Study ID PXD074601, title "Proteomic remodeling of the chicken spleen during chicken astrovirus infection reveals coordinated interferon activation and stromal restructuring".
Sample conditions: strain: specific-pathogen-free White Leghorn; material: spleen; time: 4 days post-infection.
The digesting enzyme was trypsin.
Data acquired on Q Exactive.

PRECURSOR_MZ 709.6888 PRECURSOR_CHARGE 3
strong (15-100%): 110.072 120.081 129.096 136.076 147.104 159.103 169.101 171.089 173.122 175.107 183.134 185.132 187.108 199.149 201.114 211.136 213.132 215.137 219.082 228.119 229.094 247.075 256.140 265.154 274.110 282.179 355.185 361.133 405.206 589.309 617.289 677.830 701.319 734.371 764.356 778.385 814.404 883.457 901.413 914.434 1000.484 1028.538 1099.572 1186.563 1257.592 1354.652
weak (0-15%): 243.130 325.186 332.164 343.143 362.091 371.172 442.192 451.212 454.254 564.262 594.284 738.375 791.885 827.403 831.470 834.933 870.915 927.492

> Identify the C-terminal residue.
The residue is arginine (R).

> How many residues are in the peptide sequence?
19 residues.

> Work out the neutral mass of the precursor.
In daltons, 2126.045, from (m/z − 1.00728) × 3.

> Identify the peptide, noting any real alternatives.
LSVSSADLPAWVHFPDTER
Est. probability: 0.99

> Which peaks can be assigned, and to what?
677.830 [y11(2+)]; 1354.652 [y11]; 901.413 [y7]; 120.081 [Imm-F]; 617.289 [y5]; 764.356 [y6]; 734.371 [y12(2+)]; 361.133 [int SSAD]; 1000.484 [y8]; 914.434 [y16(2+)]; 405.206 [y3]; 282.179 [b3-18]; 1186.563 [y9]; 110.072 [Imm-H]; 1257.592 [y10]; 827.403 [y14(2+)]; 870.915 [y15(2+)]; 451.212 [y7(2+)]; 791.885 [y13(2+)]; 738.375 [int PAWVHF]

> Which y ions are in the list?
y3, y5, y6, y7, y8, y9, y10, y11, y12, y13, y14, y15 and y16.

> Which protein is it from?
Extended synaptotagmin 2 (ESYT2, A0A8V1A5Y4), residues 108 to 126 (not unique: other genes encoding it, 1).

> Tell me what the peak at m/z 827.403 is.
Assignment for m/z 827.403: y14(2+), i.e. the last 14 residues (ADLPAWVHFPDTER), charge 2+.

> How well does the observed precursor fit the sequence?
From the calculated m/z, 709.6884, an error of +0.6 ppm follows.